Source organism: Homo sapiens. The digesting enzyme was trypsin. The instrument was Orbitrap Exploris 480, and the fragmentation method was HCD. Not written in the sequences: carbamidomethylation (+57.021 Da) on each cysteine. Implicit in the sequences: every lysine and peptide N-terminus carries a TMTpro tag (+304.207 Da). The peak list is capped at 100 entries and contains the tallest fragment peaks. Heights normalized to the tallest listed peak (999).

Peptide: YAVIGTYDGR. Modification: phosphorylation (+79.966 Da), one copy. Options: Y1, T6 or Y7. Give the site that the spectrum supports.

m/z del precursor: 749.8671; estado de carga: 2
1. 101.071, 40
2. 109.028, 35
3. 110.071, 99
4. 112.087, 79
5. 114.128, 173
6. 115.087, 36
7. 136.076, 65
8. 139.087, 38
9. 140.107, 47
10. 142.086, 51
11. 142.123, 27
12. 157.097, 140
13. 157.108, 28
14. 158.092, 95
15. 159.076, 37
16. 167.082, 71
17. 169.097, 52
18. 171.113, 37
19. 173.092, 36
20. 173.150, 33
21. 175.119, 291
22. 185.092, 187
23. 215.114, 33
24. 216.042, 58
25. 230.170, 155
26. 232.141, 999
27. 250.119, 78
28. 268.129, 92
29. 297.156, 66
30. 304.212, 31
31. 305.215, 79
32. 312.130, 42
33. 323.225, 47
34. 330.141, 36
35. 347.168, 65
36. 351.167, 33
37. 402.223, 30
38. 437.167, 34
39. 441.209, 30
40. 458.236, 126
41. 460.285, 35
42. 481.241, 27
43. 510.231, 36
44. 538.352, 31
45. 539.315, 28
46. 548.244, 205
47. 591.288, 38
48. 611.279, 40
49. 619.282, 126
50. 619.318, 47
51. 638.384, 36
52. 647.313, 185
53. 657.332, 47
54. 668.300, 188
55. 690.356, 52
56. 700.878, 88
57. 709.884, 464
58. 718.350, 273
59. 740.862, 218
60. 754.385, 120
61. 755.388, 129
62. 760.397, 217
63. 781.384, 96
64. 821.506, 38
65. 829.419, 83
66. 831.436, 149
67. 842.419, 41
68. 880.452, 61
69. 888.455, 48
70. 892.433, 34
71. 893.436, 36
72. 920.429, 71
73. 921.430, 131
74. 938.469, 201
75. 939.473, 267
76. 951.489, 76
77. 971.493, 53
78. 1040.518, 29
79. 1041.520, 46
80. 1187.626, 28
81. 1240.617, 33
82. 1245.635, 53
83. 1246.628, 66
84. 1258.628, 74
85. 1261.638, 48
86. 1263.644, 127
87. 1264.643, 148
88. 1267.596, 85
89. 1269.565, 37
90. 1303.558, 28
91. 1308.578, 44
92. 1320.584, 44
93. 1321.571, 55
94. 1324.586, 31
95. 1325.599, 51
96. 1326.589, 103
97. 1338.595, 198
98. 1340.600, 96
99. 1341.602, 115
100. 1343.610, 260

Site: Y1. Peptide: Y(ph)AVIGTYDGR. b1 at 548.244, y6 at 668.300 and b3 at 718.350 can be matched with the modification on Y1, but not with it on T6. Compatible with b1 at 548.244, y6 at 668.300 and b3 at 718.350: Y1. Not compatible: Y7.

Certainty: secure
Interpreted peaks: y1 (175.119) | y2 (232.141) | y3 (347.168) | y4 (510.231) | y5 (611.279) | y6 (668.300) | y7 (781.384) | y8 (880.452) | y9 (951.489) | b1 (548.244) | b2 (619.282) | b3 (718.350) | b4 (831.436) | b5 (888.455) | b8 (1267.596) | y1-H2O (157.108) | y1-NH3 (158.092) | y2-NH3 (215.114) | y3-NH3 (330.141) | b6-H2O (971.493) | a2 (591.288) | a3 (690.356) | parent-H3PO4^2 (700.878) | parent-H2O^2 (740.862) | internal-GTYD (437.167) | imm(R-NH3) (112.087) | imm(Y) (136.076) | imm(Y(ph)) (216.042) | cleaved tag (305.215)